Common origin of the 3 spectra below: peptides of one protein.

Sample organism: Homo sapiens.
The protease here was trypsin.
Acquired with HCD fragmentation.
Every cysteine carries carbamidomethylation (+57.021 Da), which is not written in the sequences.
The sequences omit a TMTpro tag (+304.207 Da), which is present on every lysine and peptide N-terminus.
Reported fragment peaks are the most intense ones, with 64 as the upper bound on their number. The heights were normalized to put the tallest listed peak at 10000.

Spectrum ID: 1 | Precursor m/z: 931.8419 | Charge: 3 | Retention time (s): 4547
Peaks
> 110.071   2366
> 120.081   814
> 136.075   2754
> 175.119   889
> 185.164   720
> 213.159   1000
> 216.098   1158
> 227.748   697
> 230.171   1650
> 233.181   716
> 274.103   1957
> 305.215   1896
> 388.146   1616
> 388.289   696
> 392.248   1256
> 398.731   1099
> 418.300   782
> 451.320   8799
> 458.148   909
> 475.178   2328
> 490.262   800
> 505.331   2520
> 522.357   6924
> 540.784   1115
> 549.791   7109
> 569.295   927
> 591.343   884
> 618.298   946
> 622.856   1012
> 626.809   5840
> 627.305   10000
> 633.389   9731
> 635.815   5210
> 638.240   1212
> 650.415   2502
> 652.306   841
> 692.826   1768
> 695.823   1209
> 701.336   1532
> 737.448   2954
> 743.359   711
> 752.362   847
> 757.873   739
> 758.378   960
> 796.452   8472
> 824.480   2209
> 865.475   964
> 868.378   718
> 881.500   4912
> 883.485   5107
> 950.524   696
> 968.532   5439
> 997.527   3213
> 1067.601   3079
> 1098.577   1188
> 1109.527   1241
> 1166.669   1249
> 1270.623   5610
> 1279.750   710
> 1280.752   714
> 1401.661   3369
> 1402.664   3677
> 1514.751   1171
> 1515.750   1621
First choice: SLQYSNTGDMILVVSGSSQAK
Certainty: 90%
Fragment annotation:
136.075 Y immonium
185.164 internal LV-CO
213.159 internal LV
216.098 internal NT
274.103 internal TGD
305.215 whole tag
388.146 internal NTGD
392.248 b1
451.320 y1
505.331 b2
522.357 y2
633.389 b3
650.415 y3
737.448 y4
796.452 b4
824.480 y5
865.475 b5-H2O
881.500 y6
883.485 b5
950.524 y7-H2O
968.532 y7
997.527 b6
1067.601 y8
1098.577 b7
1166.669 y9
1270.623 b9
1279.750 y10
1280.752 y10 isotope
1401.661 b10
1402.664 b10 isotope
1514.751 b11
1515.750 b11 isotope

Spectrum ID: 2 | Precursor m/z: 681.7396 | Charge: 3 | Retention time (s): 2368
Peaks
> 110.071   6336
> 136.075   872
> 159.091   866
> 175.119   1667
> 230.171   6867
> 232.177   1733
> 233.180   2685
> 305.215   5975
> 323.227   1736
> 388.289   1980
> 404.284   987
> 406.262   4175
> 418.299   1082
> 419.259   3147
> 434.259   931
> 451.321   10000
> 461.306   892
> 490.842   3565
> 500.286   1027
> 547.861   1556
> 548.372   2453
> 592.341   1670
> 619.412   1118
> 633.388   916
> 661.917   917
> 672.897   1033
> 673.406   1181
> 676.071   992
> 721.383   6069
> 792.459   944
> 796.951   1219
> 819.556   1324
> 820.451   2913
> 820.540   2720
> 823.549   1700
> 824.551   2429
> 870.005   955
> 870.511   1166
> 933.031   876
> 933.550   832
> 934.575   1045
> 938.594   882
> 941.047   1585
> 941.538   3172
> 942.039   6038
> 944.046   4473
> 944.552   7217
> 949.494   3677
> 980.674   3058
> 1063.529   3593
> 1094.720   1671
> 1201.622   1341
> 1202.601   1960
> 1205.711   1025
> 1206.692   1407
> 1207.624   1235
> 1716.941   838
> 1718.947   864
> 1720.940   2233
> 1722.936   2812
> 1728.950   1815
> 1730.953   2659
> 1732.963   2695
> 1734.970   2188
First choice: TWEVENPKK
Certainty: 99%
Fragment annotation:
159.091 W immonium
305.215 whole tag
406.262 b1
451.321 y1
490.842 y3++
547.861 y4++
592.341 b2
661.917 y6++
676.071 p-NH3+++
721.383 b3
792.459 a4
796.951 b8++
820.451 b4
949.494 b5
980.674 y3
1063.529 b6
1094.720 y4

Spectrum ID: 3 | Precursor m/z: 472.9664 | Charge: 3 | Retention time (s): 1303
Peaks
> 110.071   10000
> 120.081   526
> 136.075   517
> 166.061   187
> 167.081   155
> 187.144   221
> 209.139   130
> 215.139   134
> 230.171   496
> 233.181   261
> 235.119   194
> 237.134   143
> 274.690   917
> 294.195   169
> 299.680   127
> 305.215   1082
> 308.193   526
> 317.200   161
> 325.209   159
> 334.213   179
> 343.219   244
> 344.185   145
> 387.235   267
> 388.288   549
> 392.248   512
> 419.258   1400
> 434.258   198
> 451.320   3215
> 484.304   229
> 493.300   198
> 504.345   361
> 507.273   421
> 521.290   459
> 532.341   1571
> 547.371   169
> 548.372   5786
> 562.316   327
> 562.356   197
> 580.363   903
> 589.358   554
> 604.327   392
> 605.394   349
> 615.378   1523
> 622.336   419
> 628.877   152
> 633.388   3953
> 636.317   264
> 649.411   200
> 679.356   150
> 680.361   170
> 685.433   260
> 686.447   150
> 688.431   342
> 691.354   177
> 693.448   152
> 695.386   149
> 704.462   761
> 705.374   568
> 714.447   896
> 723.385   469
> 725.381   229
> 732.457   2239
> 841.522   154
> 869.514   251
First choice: NLTVHPK
Certainty: 99%
Fragment annotation:
110.071 H immonium
187.144 internal LT-CO
209.139 internal VH-CO
215.139 internal LT
235.119 internal HP
237.134 internal VH
274.690 y2++
305.215 whole tag
343.219 y3++
419.258 b1
451.320 y1
504.345 a2
532.341 b2
548.372 y2
605.394 a3
615.378 b3-H2O
633.388 b3
685.433 y3
704.462 a4
714.447 b4-H2O
732.457 b4
841.522 a5
869.514 b5

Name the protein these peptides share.
WD repeat-containing protein 70 (WDR70, Q9NW82).

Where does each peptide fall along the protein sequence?
SLQYSNTGDMILVVSGSSQAK (234-254), TWEVENPKK (310-318), NLTVHPK (362-368).

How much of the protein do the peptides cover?
Sequence coverage is 6% (37 of 654 residues).